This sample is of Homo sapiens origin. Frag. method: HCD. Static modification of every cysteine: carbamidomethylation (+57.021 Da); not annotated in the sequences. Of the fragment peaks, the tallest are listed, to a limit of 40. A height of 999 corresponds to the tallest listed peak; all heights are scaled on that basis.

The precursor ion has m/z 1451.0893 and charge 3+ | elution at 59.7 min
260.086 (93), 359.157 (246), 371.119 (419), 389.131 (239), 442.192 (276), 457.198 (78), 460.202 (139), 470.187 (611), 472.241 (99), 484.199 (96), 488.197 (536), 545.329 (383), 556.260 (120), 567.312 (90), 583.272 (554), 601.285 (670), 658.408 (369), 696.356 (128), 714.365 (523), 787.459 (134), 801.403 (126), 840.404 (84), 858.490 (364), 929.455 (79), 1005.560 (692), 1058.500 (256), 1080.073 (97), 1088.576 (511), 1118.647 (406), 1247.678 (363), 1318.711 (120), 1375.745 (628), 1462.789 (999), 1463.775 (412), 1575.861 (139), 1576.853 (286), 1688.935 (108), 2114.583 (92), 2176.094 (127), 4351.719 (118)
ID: DELMK(ac)EAVLYVDSQEAALKESGDVLLSGAEIFAELGEVIK
Assignment confidence: about even
Competing matches: (ac)-DELMKEAVLYVDSQEAALKESGDVLLSGAEIFAELGEVIK - about even
Localization is not certain.
Source protein: Ketimine reductase mu-crystallin (CRYM, Q14894) | Organism: Homo sapiens | Precursor neutral mass: 4350.246 Da
Interpreted peaks (best match): 545.329 is y5, 658.408 is y6, 787.459 is y7, 858.490 is y8, 1005.560 is y9, 1118.647 is y10, 1247.678 is y11, 1318.711 is y12, 1375.745 is y13, 1462.789 is y14, 1575.861 is y15, 1688.935 is y16, 1088.576 is y21++, 2176.094 is b19, 1080.073 is y21-NH3++, 260.086 is int(SGD), 359.157 is int(SGDV), 389.131 is int(ESGD)